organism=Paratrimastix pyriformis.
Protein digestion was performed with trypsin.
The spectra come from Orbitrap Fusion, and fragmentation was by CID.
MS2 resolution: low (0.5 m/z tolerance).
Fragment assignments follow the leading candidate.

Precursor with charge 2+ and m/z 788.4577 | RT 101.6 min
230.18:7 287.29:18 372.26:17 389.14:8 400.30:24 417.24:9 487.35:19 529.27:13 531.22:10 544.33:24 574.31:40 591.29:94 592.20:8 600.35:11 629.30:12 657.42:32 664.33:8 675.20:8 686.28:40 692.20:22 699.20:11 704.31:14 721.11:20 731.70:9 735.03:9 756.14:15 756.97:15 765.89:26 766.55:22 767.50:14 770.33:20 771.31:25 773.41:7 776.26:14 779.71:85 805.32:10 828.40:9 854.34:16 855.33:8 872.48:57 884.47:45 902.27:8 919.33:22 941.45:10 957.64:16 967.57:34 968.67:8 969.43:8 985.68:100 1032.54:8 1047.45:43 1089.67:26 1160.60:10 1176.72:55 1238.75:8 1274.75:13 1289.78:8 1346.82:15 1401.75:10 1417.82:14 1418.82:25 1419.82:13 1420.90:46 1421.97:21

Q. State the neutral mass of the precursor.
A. The value is 1574.901 Da, the product of (m/z − 1.00728) and 2.

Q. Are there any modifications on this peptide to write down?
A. Yes, specifically a TMT 6/10/11-plex tag on the N-terminus.

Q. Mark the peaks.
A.
- 591.29: y5
- 704.31: y6
- 805.32: y7
- 1032.54: y9
- 1089.67: y10
- 1176.72: y11
- 1289.78: y12
- 287.29: b1
- 400.30: b2
- 487.35: b3
- 544.33: b4
- 657.42: b5
- 872.48: b7
- 985.68: b8
- 1238.75: b11
- 1401.75: b12
- 574.31: y5-NH3
- 967.57: b8-H2O
- 372.26: a2
- 957.64: a8
- 779.71: prec-H2O 2+
- 592.20: y5 isotope
- 968.67: b8-H2O isotope

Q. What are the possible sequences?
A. (tmt)-GISGINTIPGVYR
Certainty: 99%

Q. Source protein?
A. dihydropyrimidine dehydrogenase (NADP(+)) (PAPYR_2780, A0ABQ8UP25), residues 749 to 761.

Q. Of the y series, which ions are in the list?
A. y5, y6, y7, y9, y10, y11 and y12.